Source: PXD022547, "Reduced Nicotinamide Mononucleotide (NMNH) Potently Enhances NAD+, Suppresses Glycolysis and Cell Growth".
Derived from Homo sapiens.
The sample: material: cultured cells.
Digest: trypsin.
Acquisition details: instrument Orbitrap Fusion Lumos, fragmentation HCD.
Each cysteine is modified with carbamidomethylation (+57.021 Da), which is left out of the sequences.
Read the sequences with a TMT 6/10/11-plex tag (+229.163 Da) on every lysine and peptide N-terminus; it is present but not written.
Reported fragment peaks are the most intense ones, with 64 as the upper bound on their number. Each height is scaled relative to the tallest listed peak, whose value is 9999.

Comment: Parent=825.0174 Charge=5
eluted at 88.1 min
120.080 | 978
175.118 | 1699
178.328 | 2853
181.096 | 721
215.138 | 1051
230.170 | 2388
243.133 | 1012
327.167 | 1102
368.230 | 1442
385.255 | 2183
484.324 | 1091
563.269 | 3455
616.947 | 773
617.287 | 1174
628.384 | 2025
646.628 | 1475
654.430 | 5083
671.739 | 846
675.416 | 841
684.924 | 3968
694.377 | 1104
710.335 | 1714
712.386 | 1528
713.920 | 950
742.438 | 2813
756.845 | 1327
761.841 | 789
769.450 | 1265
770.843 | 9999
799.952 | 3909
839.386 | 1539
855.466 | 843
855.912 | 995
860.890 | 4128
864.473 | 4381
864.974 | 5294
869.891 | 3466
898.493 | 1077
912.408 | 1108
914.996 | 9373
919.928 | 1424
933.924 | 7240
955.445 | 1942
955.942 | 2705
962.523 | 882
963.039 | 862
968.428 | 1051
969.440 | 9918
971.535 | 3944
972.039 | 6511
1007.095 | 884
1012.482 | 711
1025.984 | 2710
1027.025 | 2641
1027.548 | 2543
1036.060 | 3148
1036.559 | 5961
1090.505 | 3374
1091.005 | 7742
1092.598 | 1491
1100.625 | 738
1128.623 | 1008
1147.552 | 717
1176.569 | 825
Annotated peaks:
m/z 175.118: y1 +R
m/z 385.255: y3 +PL
m/z 484.324: y4 +V
m/z 654.430: y6 +GI
m/z 769.450: y7 +D
m/z 898.493: y8 +E
m/z 628.384: y9²⁺ +K
m/z 684.924: y10²⁺ +I
m/z 742.438: y11²⁺ +D
m/z 799.952: y12²⁺ +D
m/z 864.473: y13²⁺ +E
m/z 914.996: y14²⁺ +T
m/z 971.535: y15²⁺ +L
m/z 1036.060: y16²⁺ +E
m/z 1092.598: y17²⁺ +L
m/z 563.269: b3 +SMD
m/z 710.335: b4 +F
m/z 839.386: b5 +E
m/z 968.428: b6 +E
m/z 770.843: b11²⁺
m/z 869.891: b13²⁺ +PT
m/z 933.924: b14²⁺ +Q
m/z 969.440: b15²⁺ +A
m/z 1025.984: b16²⁺ +L
m/z 1090.505: b17²⁺ +E
m/z 368.230: y3-NH3
m/z 855.466: y13-H2O²⁺
m/z 1027.548: y16-NH3²⁺
m/z 761.841: b11-H2O²⁺
m/z 860.890: b13-H2O²⁺
m/z 215.138: internal-LT
m/z 243.133: internal-LE
m/z 327.167: internal-PTQ
m/z 120.080: immonium F
m/z 230.170: whole tag
m/z 864.974: y13²⁺ iso1
m/z 972.039: y15²⁺ iso1
m/z 1036.559: y16²⁺ iso1
m/z 1091.005: b17²⁺ iso1
Hits: {"SMDFEEAERSEPTQALELTEDDIKEDGIVPLR": "secure"}
Monoisotopic mass: 4120.0564 Da
Precursor error: -1.4 ppm
Matched intensity: 81%
Backbone bonds with an ion: 22 of 31
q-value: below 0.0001
From protein: Thioredoxin-like protein 1 (TXNL1, O43396)
Species: Homo sapiens
Residues the ladder does not order: S1-D3, A7-E11, P12-T13, G27-I28, P30-L31